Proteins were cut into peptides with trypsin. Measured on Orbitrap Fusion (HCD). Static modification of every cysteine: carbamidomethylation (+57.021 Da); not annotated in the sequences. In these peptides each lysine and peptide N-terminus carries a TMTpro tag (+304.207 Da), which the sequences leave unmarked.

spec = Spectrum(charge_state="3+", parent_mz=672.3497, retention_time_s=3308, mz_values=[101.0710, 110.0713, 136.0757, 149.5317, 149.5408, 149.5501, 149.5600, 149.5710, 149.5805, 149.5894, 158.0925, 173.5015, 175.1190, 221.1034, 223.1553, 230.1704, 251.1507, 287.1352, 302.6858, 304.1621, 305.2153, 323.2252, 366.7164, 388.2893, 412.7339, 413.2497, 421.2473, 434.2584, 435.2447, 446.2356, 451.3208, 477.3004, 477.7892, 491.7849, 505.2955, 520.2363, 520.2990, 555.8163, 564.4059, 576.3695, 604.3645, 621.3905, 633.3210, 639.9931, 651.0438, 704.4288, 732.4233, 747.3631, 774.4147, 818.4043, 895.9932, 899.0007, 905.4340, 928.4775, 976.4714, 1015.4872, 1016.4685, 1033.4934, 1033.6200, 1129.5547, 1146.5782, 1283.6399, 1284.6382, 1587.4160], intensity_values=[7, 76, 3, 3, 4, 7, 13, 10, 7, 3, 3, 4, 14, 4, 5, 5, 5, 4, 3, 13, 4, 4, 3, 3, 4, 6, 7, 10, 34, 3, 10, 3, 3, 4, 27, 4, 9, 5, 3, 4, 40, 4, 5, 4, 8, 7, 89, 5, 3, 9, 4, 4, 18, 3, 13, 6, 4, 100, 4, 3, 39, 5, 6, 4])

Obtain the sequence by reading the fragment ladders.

The precursor is at m/z 672.3497, its charge is 3+, and its neutral mass is 2014.027 Da.

The y series goes from the C-terminus, and its starting value is water plus a proton (19.018):
y1 175.1190: +156.1012 = R
y2 304.1621: +129.0431 = E
y4 520.2363: +216.0742 = a gap (could be D + T, or E + S, in either order)
y5 633.3210: +113.0847 = L/I
y6 747.3631: +114.0421 = N
y7 818.4043: +71.0412 = A
y8 905.4340: +87.0297 = S
y9 976.4714: +71.0374 = A
y10 1033.4934: +57.0220 = G
y11 1146.5782: +113.0848 = L/I
y12 1283.6399: +137.0617 = H
Mass difference, last y ion to MH+: 731.39 = a gap (residues unknown)

b ladder as read from the N-terminus, with a proton (1.007) as the base:
b1 434.2584: +433.2511 = E with the terminal +304.21
b2 505.2955: +71.0371 = A
b3 604.3645: +99.0690 = V
b4 732.4233: +128.0588 = Q

Combined: EAVQHLGASANL[216.0742 Da]ER. These steps give only the mass of each gap. Mass does not tell L from I, so L stands for either.

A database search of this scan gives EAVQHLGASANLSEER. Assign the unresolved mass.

The gap of 216.0742 is SE, calculated 216.075.
Whole peptide: calculated 2014.040 Da, measured 2014.027.

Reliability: 90%
Annotated peaks: 1033.4934 y10 | 732.4233 b4 | 110.0713 H immonium | 604.3645 b3 | 1146.5782 y11 | 435.2447 b5^2 | 505.2955 b2 | 905.4340 y8 | 175.1190 y1 | 976.4714 y9 | 304.1621 y2 | 434.2584 b1 | 520.2990 b7^2 | 818.4043 y7 | 101.0710 Q immonium | 704.4288 a4 | 1015.4872 y10-H2O | 1284.6382 y12+i | 251.1507 int HL | 747.3631 y6 | 633.3210 y5 | 1283.6399 y12 | 223.1553 int HL-CO | 555.8163 b8^2 | 1016.4685 y10-NH3 | 576.3695 a3 | 305.2153 whole tag | 520.2363 y4 | 287.1352 y2-NH3 | 491.7849 b6^2 | 477.3004 a2 | 1129.5547 y11-NH3 | 158.0925 y1-NH3